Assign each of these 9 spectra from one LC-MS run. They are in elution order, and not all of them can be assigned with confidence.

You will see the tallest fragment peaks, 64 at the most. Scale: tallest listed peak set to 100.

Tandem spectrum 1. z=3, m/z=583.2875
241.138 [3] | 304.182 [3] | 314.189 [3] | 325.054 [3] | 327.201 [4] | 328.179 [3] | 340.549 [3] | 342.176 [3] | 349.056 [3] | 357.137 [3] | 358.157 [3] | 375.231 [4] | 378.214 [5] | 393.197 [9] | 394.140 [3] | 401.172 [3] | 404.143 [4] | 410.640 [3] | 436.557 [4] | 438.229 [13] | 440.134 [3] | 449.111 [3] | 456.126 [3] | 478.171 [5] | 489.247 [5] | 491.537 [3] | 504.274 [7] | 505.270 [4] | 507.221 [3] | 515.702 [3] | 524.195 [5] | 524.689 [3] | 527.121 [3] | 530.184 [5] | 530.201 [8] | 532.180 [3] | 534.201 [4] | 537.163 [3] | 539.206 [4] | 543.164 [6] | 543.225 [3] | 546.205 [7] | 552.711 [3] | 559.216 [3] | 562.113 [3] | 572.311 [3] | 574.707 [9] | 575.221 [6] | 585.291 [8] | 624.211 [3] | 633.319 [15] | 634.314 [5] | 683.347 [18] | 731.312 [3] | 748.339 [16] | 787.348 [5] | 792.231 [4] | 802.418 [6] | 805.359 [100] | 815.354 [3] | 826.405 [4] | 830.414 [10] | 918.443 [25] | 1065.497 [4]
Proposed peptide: PTKPMQFLGDEETVR (firm)
Elemental formula: C76H122N20O25S
Error: -11.7 ppm
Ion assignments:
  805.359 y(7)
  918.443 y(8)
  683.347 b(6)
  748.339 y(6)
  633.319 y(5)
  830.414 b(7)
  504.274 y(4)
  802.418 a(7)
  787.348 y(7)-H2O
  327.201 b(3)
  375.231 y(3)
  731.312 y(6)-NH3
  342.176 b(6)²⁺

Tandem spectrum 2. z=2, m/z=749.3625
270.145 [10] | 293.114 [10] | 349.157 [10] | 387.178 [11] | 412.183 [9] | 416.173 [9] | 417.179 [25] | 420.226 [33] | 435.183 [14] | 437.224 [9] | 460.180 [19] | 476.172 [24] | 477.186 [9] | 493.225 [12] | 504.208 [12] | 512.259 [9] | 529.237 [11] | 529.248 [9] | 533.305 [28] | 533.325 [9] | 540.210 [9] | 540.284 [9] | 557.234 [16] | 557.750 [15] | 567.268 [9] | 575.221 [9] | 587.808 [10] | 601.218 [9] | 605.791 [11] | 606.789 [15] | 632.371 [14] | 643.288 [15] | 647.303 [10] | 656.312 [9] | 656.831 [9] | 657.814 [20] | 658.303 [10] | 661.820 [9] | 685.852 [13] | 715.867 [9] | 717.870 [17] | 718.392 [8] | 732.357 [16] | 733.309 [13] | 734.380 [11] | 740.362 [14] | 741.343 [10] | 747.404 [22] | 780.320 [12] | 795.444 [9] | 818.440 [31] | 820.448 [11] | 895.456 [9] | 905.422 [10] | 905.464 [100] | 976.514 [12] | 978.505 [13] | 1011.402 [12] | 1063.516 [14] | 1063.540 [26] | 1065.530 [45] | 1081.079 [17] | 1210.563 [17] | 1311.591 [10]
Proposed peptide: VSTM(+15.99)SASADVLAMAK (firm)
Elemental formula: C61H108N16O23S2
Error: -7.4 ppm
Peptide ends: one end was not made by the enzyme
Ion assignments:
  905.464 y(9)
  420.226 y(4)
  818.440 y(8)
  533.305 y(5)
  1063.540 y(11)
  417.179 b(4)-H2O
  747.404 y(7)
  1210.563 y(12)
  740.362 p-H2O²⁺
  435.183 b(4)
  632.371 y(6)
  733.309 b(8)-H2O
  504.208 b(5)-H2O
  976.514 y(10)
  605.791 y(12)²⁺
  270.145 b(3)-H2O
  647.303 y(13)-H2O²⁺
  656.312 y(13)²⁺

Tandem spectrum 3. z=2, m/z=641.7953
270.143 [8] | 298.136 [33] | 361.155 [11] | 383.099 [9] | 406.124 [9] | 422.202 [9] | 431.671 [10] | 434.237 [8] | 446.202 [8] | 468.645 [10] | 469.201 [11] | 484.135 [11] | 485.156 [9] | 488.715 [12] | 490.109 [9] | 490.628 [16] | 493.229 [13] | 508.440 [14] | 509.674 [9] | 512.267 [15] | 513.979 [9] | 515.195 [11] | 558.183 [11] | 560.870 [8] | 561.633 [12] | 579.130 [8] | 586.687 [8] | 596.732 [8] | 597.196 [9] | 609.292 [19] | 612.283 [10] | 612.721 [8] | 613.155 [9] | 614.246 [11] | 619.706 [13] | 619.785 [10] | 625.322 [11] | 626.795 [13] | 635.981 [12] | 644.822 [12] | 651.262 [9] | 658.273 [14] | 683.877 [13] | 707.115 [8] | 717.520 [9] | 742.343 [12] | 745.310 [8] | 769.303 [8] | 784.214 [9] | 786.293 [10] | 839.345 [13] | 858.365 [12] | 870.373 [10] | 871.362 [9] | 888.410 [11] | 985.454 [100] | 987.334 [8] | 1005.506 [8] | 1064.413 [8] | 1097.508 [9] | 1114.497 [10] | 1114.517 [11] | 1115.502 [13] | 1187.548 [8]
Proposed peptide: PAEPFDNTTYK (fair)
Ion assignments:
  985.454 y(8)
  298.136 b(3)
  609.292 y(5)-NH3
  512.267 y(4)
  493.229 y(8)²⁺
  1115.502 y(9) iso1
  888.410 y(7)
  1114.497 y(9)
  871.362 y(7)-NH3
  270.143 a(3)

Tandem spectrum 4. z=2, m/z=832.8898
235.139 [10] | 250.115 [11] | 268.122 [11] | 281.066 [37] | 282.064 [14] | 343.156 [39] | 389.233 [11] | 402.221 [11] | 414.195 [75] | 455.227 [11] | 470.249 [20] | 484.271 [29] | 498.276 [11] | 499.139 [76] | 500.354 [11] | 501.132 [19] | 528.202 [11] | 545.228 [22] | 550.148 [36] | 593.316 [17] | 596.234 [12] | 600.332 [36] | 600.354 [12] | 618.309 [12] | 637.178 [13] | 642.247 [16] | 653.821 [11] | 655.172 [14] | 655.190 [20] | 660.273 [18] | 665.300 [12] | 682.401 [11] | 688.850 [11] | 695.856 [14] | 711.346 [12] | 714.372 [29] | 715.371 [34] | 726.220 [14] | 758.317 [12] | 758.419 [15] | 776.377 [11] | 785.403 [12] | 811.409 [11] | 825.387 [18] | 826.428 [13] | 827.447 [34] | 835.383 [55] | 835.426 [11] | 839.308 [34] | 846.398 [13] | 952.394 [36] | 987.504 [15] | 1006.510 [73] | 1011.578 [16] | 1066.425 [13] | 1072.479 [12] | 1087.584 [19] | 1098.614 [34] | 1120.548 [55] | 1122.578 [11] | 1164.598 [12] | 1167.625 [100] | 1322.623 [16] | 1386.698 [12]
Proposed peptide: NQ(+0.98)VAMNPTNTIFDAK (tentative) / N(+0.98)QVAMNPTNTIFDAK (speculative)
Positional isomers that this scan does not fully resolve.
Ion assignments under the best match:
  414.195 b(4)
  1006.510 y(9)
  1120.548 y(10)
  343.156 b(3)
  545.228 b(5)
  593.316 y(5)
  642.247 b(6)-NH3
  1322.623 y(12)
  711.346 y(13)²⁺
  1072.479 b(10)
  528.202 b(5)-NH3
  455.227 y(8)²⁺

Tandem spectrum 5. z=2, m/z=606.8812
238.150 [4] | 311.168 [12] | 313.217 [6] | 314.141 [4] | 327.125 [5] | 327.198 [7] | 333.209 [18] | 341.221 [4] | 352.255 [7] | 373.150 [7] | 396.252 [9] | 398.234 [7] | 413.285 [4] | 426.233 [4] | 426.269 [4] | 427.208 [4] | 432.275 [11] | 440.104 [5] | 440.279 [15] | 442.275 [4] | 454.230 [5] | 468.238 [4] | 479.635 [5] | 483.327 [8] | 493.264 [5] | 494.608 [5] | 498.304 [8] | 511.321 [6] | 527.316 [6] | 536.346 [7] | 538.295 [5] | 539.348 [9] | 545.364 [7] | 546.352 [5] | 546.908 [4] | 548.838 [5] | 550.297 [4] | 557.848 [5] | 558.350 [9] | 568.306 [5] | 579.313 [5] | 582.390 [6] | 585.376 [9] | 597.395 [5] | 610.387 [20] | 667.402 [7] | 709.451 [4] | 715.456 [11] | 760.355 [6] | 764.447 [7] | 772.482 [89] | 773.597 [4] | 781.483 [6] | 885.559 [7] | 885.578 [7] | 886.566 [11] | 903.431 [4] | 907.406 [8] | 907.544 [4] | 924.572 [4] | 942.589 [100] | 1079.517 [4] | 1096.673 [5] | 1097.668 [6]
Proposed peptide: VK(+43.01)GLGGLIVVSK (fair) / (+43.01)-VKGLGGLIVVSK (speculative)
Positional isomers that this scan does not fully resolve.
Ion assignments under the best match:
  942.589 y(10)
  772.482 y(8)
  333.209 y(3)
  311.168 b(3)-NH3
  432.275 y(4)
  715.456 y(7)
  498.304 b(5)
  764.447 b(8)-NH3
  885.578 y(9)
  545.364 y(5)
  1097.668 y(11)-NH3 iso1
  781.483 b(8)
  1096.673 y(11)-NH3
  538.295 b(6)-NH3
  548.838 y(11)-NH3²⁺
  924.572 y(10)-H2O

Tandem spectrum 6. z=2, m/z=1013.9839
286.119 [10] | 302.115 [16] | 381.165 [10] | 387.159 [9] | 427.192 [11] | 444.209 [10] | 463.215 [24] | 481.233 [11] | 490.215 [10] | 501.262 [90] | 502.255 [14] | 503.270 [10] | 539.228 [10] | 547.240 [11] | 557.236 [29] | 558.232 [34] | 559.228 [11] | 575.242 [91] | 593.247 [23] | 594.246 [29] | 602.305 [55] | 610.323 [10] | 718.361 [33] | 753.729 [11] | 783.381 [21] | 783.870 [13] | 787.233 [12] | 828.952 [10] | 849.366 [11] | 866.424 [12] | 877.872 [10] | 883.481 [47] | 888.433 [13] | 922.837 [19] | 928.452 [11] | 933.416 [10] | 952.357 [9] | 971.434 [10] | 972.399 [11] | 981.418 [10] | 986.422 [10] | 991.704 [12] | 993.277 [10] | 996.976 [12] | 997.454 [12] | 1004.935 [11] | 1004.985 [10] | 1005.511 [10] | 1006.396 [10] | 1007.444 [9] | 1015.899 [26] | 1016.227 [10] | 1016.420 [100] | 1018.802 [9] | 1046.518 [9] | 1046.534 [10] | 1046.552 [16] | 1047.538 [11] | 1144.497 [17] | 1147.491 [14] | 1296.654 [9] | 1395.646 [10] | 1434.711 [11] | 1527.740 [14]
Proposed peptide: ATTSTMPYQYPALTPEQK (good)
Elemental formula: C90H139N21O30S
Error: -9.1 ppm
Peptide ends: one end was not made by the enzyme
Ion assignments:
  575.242 b(6)-H2O
  501.262 y(4)
  602.305 y(5)
  883.481 y(8)
  593.247 b(6)
  783.381 y(13)²⁺
  1144.497 b(10)
  1046.552 y(9)
  1434.711 y(12)
  444.209 b(5)-H2O
  981.418 b(9)
  1004.985 p-H2O²⁺

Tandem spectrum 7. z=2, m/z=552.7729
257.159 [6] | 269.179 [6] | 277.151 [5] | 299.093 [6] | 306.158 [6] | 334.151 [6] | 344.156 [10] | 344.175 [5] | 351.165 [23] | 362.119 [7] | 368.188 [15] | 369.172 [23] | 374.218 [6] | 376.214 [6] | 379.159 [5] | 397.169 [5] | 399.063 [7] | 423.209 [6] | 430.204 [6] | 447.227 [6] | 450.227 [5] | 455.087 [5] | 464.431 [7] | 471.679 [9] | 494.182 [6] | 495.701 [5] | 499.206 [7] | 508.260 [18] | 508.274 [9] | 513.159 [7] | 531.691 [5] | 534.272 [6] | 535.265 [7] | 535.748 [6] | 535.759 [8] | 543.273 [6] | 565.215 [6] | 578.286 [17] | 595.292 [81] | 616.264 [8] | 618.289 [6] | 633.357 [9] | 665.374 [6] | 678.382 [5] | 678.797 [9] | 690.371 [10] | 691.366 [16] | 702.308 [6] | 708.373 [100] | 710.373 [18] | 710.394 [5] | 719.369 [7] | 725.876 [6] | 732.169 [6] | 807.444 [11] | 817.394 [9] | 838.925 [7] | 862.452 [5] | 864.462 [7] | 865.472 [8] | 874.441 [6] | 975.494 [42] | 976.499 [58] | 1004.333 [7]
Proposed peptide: EQ(-17.03)GVLSFWR (fair)
Ion assignments:
  708.373 y(5)
  595.292 y(4)
  975.494 y(8)
  369.172 a(4)
  508.260 y(3)
  807.444 y(6)
  690.371 y(5)-H2O
  865.472 y(7) iso1
  864.462 y(7)
  379.159 b(4)-H2O
  397.169 b(4)

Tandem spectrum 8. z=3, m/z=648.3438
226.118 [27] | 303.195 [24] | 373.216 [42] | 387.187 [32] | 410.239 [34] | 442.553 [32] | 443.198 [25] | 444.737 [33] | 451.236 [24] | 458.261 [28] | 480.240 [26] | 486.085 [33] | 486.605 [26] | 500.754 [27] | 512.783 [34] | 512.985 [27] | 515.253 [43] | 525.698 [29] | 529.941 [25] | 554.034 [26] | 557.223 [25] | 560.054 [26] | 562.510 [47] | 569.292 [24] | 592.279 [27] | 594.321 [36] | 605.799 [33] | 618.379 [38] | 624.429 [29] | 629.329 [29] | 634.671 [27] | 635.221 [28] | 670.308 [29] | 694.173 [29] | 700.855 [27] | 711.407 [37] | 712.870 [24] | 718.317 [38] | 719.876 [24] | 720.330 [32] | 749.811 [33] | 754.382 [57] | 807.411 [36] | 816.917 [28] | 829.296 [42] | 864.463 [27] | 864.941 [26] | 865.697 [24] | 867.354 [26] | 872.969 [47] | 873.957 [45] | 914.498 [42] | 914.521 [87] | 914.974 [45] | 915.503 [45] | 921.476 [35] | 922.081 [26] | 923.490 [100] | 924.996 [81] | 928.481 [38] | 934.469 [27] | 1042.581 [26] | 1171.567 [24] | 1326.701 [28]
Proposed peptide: PTLGFTHFQPAQLTTVGK (good)
Elemental formula: C90H139N23O25
Error: -11.1 ppm
Peptide ends: one end was not made by the enzyme
Ion assignments:
  923.490 y(17)²⁺
  914.521 y(9)
  754.382 b(7)
  872.969 y(16)²⁺
  914.974 y(17)-NH3²⁺
  515.253 b(9)²⁺
  914.498 y(17)-H2O²⁺
  618.379 y(6)
  807.411 y(15)-H2O²⁺
  410.239 internal PAQL
  512.783 y(10)-H2O²⁺
  1326.701 y(12)
  864.463 y(16)-NH3²⁺
  1042.581 y(10)
  443.198 internal GFTH
  303.195 y(3)
  719.876 b(13)²⁺
  451.236 b(8)²⁺

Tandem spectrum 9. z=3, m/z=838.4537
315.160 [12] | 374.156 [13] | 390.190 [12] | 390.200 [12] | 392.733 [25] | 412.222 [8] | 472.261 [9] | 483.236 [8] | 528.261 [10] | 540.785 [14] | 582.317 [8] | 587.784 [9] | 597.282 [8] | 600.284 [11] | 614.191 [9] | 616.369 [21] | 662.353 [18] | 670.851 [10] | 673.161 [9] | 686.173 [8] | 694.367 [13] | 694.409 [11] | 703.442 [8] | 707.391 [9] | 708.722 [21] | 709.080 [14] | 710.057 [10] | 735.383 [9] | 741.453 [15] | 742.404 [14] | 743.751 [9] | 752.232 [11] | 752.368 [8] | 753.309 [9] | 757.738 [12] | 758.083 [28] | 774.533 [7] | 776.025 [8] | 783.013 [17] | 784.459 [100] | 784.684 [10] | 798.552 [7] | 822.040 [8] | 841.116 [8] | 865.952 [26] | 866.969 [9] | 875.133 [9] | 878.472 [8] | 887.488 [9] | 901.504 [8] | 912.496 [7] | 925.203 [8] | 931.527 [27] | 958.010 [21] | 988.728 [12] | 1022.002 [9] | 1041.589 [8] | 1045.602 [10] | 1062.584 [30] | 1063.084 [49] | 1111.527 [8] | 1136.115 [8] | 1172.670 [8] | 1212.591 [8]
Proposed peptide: ELFPIAAQVDKEQLFPAAQVK(+43.01)K (speculative)
Ion assignments:
  784.459 y(7)
  1063.084 y(19)²⁺ iso1
  1062.584 y(19)²⁺
  931.527 y(8)
  392.733 y(7)²⁺
  616.369 y(5)
  708.722 y(19)³⁺
  662.353 b(12)-H2O²⁺
  742.404 b(7)
  390.200 b(3)
  735.383 b(13)²⁺
  1172.670 y(10)
  1136.115 y(20)²⁺
  582.317 b(5)-H2O

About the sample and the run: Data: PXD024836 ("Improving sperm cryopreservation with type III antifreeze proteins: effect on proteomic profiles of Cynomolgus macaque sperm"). Conditions of this sample: organism: Macaca fascicularis; material: sperm. The protein sample was treated with trypsin for digestion. These spectra were measured on timsTOF Pro.